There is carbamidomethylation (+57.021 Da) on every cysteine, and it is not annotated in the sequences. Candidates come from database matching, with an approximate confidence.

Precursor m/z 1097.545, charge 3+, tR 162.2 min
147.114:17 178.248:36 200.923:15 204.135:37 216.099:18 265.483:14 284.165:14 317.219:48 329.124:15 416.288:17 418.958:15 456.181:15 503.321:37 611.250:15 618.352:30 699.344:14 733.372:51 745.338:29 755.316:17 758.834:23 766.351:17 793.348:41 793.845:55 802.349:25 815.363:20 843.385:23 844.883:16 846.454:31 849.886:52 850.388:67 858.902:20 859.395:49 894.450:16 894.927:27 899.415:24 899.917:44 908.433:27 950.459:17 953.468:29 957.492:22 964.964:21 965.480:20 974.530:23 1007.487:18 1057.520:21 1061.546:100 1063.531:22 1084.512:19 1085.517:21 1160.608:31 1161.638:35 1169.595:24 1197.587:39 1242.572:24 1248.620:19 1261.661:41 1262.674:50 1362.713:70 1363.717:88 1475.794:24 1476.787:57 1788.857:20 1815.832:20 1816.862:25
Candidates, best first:
#1 IPQDDLDRLMSACGGSVLTTVSQIDDSVLGK	secure
PTMs: only the fixed ones; Chemical formula: C137H232N38O51S2; Calculated mass: 3289.6170 Da; Share of listed intensity explained: 58%; Backbone bonds with an ion: 18 of 30; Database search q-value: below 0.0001; Protein's organism: Caenorhabditis elegans; Precursor neutral mass: 3289.613 Da
Annotated peaks:
ion	m/z
y1	147.114
y2	204.135
internal SQ	216.099
y3	317.219
y4	416.288
y5	503.321
y6	618.352
y7	733.372
b15^2+	815.363
y8	846.454
b16-H2O^2+	849.886
b16-NH3^2+	850.388
b16^2+	858.902
b17-H2O^2+	899.415
b17-NH3^2+	899.917
b17^2+	908.433
b8	953.468
y9-NH3	957.492
b18^2+	964.964
y9	974.530
y10	1061.546
y11	1160.608
y23^2+	1169.595
b10	1197.587
y12	1261.661
y12 isotope	1262.674
y13	1362.713
y13 isotope	1363.717
y14	1475.794
b17	1815.832

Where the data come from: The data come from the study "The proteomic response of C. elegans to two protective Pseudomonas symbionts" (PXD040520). The sample was prepared from Caenorhabditis elegans. The sample: material: whole body; genotype: wild type; treatment: Pseudomonas lurida MYb11; time: 12 h post L4 (young adult); medium: peptone-free medium plates. Digestion protease: trypsin. Instrument: Orbitrap Fusion Lumos (fragmentation by HCD).